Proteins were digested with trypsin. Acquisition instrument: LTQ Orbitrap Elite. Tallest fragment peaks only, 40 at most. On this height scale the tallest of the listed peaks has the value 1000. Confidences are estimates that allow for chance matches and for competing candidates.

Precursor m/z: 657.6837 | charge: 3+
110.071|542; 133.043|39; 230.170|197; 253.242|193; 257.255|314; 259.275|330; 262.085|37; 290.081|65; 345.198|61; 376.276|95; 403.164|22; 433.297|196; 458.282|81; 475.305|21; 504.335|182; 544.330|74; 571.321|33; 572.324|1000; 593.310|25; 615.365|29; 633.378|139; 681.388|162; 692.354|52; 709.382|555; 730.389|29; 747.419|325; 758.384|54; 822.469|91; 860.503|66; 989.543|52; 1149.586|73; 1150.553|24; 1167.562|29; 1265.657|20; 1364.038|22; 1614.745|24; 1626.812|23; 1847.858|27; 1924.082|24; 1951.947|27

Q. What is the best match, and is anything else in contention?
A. [TMT6plex]-DLNHIC[Carbamidomethyl]EINEAGK[TMT6plex]
Conf.: 99%

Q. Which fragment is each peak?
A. 376.276 -> y(1), 433.297 -> y(2), 504.335 -> y(3), 633.378 -> y(4), 747.419 -> y(5), 860.503 -> y(6), 989.543 -> y(7), 1149.586 -> y(8), 345.198 -> b(1), 458.282 -> b(2), 572.324 -> b(3), 709.382 -> b(4), 822.469 -> b(5), 615.365 -> y(4)-H2O, 730.389 -> y(5)-NH3, 692.354 -> b(4)-NH3, 544.330 -> a(3), 681.388 -> a(4), 262.085 -> int(C[Carbamidomethyl]E-CO), 290.081 -> int(C[Carbamidomethyl]E), 403.164 -> int(IC[Carbamidomethyl]E), 110.071 -> H immonium, 133.043 -> C(cam) immonium, 230.170 -> cleaved tag

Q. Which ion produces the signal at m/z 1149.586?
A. The identity of the m/z 1149.586 peak is y(8): the last 8 residues (CEINEAGK), charge 1+.

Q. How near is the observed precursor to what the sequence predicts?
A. Error -0.2 ppm vs. calculated m/z 657.6838.

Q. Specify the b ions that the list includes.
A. b1, b2, b3, b4 and b5.

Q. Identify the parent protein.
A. Hypoxanthine phosphoribosyltransferase (MGAL_10B042839, A0A8B6GN96), residues 244 to 256 (other genes whose proteins hold it: 1).